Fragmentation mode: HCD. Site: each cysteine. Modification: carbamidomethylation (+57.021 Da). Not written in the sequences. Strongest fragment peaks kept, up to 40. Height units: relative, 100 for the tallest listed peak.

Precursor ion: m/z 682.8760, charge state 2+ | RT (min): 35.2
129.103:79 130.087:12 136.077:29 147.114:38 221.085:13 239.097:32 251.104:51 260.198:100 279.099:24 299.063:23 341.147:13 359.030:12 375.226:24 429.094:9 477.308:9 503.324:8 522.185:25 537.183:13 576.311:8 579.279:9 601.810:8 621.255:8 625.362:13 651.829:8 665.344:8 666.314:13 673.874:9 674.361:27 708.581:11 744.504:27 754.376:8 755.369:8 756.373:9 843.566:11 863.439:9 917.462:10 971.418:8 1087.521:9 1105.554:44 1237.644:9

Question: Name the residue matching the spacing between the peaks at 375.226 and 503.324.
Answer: For a gap of 128.098, the match is lysine (K), with residue mass 128.095.

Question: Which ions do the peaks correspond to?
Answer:
m/z 129.103: y1-H2O
m/z 130.087: y1-NH3
m/z 136.077: imm Y
m/z 147.114: y1
m/z 251.104: a2
m/z 260.198: y2
m/z 279.099: b2
m/z 375.226: y3
m/z 477.308: y8-H2O^2
m/z 503.324: y4
m/z 522.185: b4
m/z 621.255: b5
m/z 625.362: y10^2
m/z 673.874: prec-H2O^2
m/z 674.361: prec-NH3^2
m/z 744.504: y6
m/z 843.566: y7
m/z 1105.554: b9

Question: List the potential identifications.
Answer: DYDQVKIKDLK
Confidence: 99%

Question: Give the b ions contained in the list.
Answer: b2, b4, b5 and b9.

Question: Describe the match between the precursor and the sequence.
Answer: The m/z calculates to 682.8746, so the error is +2.0 ppm.

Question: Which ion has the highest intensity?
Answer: The ion y2 accounts for m/z 260.198: the last 2 residues (LK), charge 1+.